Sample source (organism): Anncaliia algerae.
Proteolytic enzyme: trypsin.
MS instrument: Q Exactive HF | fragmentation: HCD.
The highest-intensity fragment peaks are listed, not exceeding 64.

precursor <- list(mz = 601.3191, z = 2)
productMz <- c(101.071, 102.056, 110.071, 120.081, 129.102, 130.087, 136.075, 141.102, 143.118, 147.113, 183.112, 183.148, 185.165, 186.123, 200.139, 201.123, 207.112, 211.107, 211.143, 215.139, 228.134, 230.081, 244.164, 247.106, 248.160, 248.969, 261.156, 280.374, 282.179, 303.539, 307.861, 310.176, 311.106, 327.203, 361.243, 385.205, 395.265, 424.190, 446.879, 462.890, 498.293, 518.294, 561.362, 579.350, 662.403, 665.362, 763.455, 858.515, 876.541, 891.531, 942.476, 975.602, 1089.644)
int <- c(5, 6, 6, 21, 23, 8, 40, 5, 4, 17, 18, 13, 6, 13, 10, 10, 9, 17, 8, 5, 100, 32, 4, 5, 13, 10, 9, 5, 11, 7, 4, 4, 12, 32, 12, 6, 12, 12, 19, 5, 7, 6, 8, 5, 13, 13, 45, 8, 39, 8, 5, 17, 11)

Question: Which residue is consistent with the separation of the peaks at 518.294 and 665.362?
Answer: Between the peaks lies a gap of 147.068, matching phenylalanine (F), for which the residue mass is 147.068.

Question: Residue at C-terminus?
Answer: Lysine (K).

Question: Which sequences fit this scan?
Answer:
* YM[Oxidation]LLFSGINK [0.99]

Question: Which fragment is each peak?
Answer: immonium Y at 136.075; y1-H2O at 129.102; immonium F at 120.081; y1 at 147.113; y6 at 665.362; b2 at 311.106; b3 at 424.190; y2 at 261.156; y1-NH3 at 130.087; y8 at 891.531; y5 at 518.294; b2-CH4SO at 247.106
Probable second peptide in the scan: INVLTTSLLTK (2+), giving b2 at 228.134; y2 at 248.160; b3 at 327.203; y3 at 361.243; y5 at 561.362; y7 at 763.455; y8 at 876.541